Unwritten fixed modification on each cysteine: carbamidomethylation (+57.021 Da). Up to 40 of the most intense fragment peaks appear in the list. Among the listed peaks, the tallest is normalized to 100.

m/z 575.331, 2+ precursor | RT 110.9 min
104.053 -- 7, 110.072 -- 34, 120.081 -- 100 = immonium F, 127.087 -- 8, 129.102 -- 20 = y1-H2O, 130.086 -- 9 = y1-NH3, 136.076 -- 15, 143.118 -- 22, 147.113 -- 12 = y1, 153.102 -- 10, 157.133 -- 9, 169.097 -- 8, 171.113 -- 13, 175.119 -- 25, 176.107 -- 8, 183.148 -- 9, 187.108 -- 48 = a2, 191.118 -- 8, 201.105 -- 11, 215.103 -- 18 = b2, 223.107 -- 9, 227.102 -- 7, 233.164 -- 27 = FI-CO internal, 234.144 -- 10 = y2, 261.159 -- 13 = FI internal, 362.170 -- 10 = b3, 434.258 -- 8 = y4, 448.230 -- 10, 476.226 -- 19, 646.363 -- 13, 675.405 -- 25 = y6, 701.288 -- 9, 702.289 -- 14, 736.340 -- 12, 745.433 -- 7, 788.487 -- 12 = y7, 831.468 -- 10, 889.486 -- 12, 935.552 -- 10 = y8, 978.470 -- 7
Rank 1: DVFIIQTVSK
Confidence: 0.99
Backbone bonds with an ion: 6 of 9
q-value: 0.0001
From protein: Phosphoribosyl pyrophosphate synthase-associated protein 2 (PRPSAP2, O60256)
Location: 71-80
Protein's organism: Homo sapiens
Observed mass: 1148.647 Da

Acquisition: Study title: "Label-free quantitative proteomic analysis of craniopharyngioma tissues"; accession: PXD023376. Material from Homo sapiens was analysed. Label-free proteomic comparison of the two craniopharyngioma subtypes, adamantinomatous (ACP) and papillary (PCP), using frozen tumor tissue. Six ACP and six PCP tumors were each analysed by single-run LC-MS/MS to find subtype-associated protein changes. Sample details: material: tumor tissue; clinical group: adamantinomatous craniopharyngioma. Protein cleavage by trypsin. For these measurements the instrument was Q Exactive Plus and fragmentation was done by HCD.